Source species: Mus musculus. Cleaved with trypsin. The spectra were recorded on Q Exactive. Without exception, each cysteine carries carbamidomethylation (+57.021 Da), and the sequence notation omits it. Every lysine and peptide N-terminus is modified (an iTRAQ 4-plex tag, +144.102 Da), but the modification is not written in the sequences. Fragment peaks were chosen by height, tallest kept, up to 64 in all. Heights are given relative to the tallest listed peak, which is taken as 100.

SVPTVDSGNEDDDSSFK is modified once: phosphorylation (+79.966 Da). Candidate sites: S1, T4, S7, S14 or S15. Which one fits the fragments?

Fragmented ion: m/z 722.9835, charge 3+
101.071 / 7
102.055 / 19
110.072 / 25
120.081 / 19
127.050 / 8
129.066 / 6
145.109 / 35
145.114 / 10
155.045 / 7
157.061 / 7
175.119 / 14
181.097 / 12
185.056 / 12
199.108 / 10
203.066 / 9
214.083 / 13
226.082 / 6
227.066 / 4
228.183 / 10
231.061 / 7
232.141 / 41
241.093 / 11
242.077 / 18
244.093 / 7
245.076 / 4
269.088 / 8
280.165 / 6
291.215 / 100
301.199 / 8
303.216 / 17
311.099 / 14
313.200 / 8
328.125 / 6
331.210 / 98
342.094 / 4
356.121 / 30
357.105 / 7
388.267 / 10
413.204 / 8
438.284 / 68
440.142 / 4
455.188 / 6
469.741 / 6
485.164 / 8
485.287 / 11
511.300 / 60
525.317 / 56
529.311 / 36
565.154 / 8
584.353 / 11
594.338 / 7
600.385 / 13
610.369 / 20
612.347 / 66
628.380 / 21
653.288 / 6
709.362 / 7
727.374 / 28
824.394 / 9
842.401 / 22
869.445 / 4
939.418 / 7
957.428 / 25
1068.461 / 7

The answer is S7, corresponding to SVPTVDS(ph)GNEDDDSSFK. For b4 at 529.311 and b5 at 628.380, S7 gives a match and placement on T4 gives none. b1 at 232.141, b2 at 331.210 and b4 at 529.311 can be matched with the modification on S7, but not with it on S1. A fit to y4 at 612.347, y5 at 727.374 and y7 at 957.428 is obtained with S7 and not with S14.

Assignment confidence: confident
Peak identities:
| m/z | ion |
|---|---|
| 102.06 | Imm-E |
| 120.08 | Imm-F |
| 145.11 | intact tag |
| 181.10 | internal-PT-H2O |
| 185.06 | internal-DS-H2O |
| 199.11 | internal-PT |
| 203.07 | internal-DS |
| 226.08 | internal-NE-H2O |
| 227.07 | internal-ED-H2O |
| 231.06 | internal-DD |
| 232.14 | b1 |
| 244.09 | internal-NE |
| 245.08 | internal-ED |
| 291.22 | y1 |
| 303.22 | a2 |
| 313.20 | b2-H2O |
| 331.21 | b2 |
| 413.20 | internal-PTVD |
| 438.28 | y2 |
| 511.30 | b4-H2O |
| 525.32 | y3 |
| 529.31 | b4 |
| 594.34 | y4-H2O |
| 600.39 | a5 |
| 610.37 | b5-H2O |
| 612.35 | y4 |
| 628.38 | b5 |
| 709.36 | y5-H2O |
| 727.37 | y5 |
| 824.39 | y6-H2O |
| 842.40 | y6 |
| 869.45 | b8-H3PO4 |
| 939.42 | y7-H2O |
| 957.43 | y7 |
| 1068.46 | y8-H2O |